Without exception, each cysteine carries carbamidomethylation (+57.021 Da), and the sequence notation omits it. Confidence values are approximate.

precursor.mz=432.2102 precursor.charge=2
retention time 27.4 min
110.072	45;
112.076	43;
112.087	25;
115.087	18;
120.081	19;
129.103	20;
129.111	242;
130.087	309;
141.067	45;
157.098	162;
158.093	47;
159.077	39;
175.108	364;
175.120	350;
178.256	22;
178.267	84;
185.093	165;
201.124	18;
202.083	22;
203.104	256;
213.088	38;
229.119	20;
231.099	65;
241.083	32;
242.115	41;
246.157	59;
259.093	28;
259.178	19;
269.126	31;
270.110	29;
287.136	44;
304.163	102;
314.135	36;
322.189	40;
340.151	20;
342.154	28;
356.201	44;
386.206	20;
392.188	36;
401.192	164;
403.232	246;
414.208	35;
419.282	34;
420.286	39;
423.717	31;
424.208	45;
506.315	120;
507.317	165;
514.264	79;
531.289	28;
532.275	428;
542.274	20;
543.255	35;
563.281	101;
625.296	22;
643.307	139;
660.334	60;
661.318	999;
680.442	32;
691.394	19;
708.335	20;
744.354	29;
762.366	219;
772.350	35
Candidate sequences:
  TTEQ(deam)VER: 0.99
Molecular formula: C34H58N10O16 | Theoretical neutral mass: 862.4032 Da | Error: +3.0 ppm | Explained intensity: 61% | Bond coverage: 6 of 6 | Protein's organism: Rhizobium etli | Neutral mass: 862.406 Da | Order not fixed by the main ion series: none
Marked peaks: 175.120 y1; 304.163 y2; 403.232 y3; 532.275 y4; 661.318 y5; 762.366 y6; 203.104 b2; 158.093 y1-NH3; 287.136 y2-NH3; 386.206 y3-NH3; 514.264 y4-H2O; 643.307 y5-H2O; 744.354 y6-H2O; 185.093 b2-H2O; 314.135 b3-H2O; 175.108 a2; 201.124 int Q(deam)V-CO; 213.088 int TE-H2O; 229.119 int Q(deam)V; 231.099 int TE; 241.083 int EQ(deam)-H2O; 259.093 int EQ(deam); 112.087 imm. R-NH3

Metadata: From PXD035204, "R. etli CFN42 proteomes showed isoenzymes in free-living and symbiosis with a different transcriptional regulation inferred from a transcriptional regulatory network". Sample from Rhizobium etli CFN 42. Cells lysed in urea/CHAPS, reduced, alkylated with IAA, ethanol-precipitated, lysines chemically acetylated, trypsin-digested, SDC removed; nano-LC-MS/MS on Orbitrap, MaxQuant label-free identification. Sample conditions: strain: CFN42; material: bacteroids from root nodules; setting: symbiosis with Phaseolus vulgaris; time: 18 days post-inoculation. Enzyme: trypsin. Acquisition details: instrument LTQ, fragmentation HCD.